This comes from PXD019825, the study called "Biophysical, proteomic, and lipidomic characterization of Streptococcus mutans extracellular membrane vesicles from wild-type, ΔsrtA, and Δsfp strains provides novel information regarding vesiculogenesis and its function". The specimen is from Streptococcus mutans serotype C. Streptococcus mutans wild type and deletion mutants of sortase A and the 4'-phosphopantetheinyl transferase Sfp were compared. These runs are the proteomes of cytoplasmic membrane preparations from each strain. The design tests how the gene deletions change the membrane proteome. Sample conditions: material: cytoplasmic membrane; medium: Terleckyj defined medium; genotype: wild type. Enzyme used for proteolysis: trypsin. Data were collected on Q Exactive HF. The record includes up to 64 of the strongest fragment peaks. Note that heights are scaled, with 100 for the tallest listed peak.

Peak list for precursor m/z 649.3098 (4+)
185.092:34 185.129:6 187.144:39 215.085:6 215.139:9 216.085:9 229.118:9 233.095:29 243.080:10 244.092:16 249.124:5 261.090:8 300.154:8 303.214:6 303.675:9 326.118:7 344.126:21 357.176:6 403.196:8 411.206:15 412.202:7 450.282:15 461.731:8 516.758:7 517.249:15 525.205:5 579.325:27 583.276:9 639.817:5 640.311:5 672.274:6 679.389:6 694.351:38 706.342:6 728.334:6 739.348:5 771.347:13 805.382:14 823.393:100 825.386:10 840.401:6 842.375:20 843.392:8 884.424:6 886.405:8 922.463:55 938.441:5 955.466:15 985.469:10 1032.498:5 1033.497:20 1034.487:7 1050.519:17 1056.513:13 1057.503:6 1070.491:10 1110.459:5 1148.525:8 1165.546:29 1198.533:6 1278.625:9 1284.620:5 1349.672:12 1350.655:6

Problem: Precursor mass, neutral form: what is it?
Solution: Applying (m/z − 1.00728) × 4 yields 2593.210 Da.

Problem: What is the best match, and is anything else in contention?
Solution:
1. EMTLNDGHTFVALDQVEDEFKR (prob. 99%)

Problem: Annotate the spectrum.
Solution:
185.129 → internal AL
187.144 → internal TL-CO
215.139 → internal TL
229.118 → internal LD
233.095 → a2
243.080 → b2-H2O
244.092 → internal DQ
249.124 → internal TF
261.090 → b2
300.154 → internal ALD
303.214 → y2
344.126 → b3-H2O
357.176 → internal LDQ
403.196 → y6-H2O++
412.202 → y6++
450.282 → y3
461.731 → y7++
516.758 → y8-H2O++
517.249 → y8-NH3++
579.325 → y4
583.276 → y9++
639.817 → y10++
694.351 → y5
706.342 → b13-H2O++
805.382 → y6-H2O
823.393 → y6
922.463 → y7
1032.498 → y8-H2O
1033.497 → y8-NH3
1050.519 → y8
1148.525 → y9-NH3
1165.546 → y9
1278.625 → y10
1349.672 → y11

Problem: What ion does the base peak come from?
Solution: m/z 823.393 is y6: the last 6 residues (EDEFKR), charge 1+.

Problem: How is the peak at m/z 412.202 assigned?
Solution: m/z 412.202 is labelled y6++, which refers to the last 6 residues (EDEFKR), charge 2+.

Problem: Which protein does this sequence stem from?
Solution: Threonine--tRNA ligase (thrS, Q8DT12), residues 380 to 401.

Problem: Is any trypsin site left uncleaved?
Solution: Cleavage was missed after K21, for a total of 1.